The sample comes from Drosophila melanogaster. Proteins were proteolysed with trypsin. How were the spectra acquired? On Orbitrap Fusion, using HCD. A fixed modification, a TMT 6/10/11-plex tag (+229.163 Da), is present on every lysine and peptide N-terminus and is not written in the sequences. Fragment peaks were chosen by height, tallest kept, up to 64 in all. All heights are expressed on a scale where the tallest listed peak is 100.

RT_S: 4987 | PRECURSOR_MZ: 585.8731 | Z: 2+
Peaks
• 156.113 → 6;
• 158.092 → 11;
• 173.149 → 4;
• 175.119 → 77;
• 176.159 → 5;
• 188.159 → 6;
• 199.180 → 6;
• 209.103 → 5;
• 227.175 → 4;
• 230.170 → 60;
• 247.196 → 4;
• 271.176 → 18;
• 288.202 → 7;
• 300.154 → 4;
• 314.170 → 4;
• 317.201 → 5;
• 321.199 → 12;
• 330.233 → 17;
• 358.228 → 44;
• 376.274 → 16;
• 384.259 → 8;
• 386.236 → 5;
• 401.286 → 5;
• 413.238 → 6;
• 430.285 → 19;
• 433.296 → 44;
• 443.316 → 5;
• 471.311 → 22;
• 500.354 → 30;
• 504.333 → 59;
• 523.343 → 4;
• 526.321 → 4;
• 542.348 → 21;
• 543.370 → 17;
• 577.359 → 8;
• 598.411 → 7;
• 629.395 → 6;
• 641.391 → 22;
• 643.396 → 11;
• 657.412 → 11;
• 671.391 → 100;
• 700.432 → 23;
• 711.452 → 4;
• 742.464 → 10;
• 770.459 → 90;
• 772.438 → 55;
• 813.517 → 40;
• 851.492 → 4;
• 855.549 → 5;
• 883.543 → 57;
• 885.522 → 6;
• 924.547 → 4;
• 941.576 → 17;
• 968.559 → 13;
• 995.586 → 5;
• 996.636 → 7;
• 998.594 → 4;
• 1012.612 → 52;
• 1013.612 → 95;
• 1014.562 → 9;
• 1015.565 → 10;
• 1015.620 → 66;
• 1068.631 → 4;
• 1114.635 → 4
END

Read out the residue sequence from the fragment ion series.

The precursor ion (m/z 585.8731, charge 2+) has a neutral mass of 1169.732 Da.

y series, C-terminal residue first, counted from water plus a proton (19.018):
y1 175.119: +156.101 = R
y2 288.202: +113.083 = L/I
y3 401.286: +113.084 = L/I
y4 500.354: +99.068 = V
y5 629.395: +129.041 = E
y6 700.432: +71.037 = A
y7 813.517: +113.085 = L/I
What remains between the final y ion and the whole peptide (MH+)? 357.22 = Q with the terminal +229.16

b ions: N-terminus first, starting mass one proton (1.007):
b1 358.228: +357.221 = Q with the terminal +229.16
b2 471.311: +113.083 = L/I
b3 542.348: +71.037 = A
b4 671.391: +129.043 = E
b5 770.459: +99.068 = V
b6 883.543: +113.084 = L/I
Whole peptide (MH+, less water) minus the last b ion: 269.19 = tentatively L/I + R, order unknown

The matched peptide is QLAEVLLR, calculated mass 1169.733 Da. Telling L from I takes more than these masses.

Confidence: 99%
Assignments: 175.119 = y1 | 288.202 = y2 | 401.286 = y3 | 500.354 = y4 | 629.395 = y5 | 700.432 = y6 | 813.517 = y7 | 358.228 = b1 | 471.311 = b2 | 542.348 = b3 | 671.391 = b4 | 770.459 = b5 | 883.543 = b6 | 158.092 = y1-NH3 | 271.176 = y2-NH3 | 384.259 = y3-NH3 | 330.233 = a1 | 443.316 = a2 | 643.396 = a4 | 742.464 = a5 | 855.549 = a6 | 577.359 = parent-NH3++ | 199.180 = internal-LL-CO | 227.175 = internal-LL | 300.154 = internal-AEV | 314.170 = internal-LAE | 413.238 = internal-LAEV | 230.170 = whole tag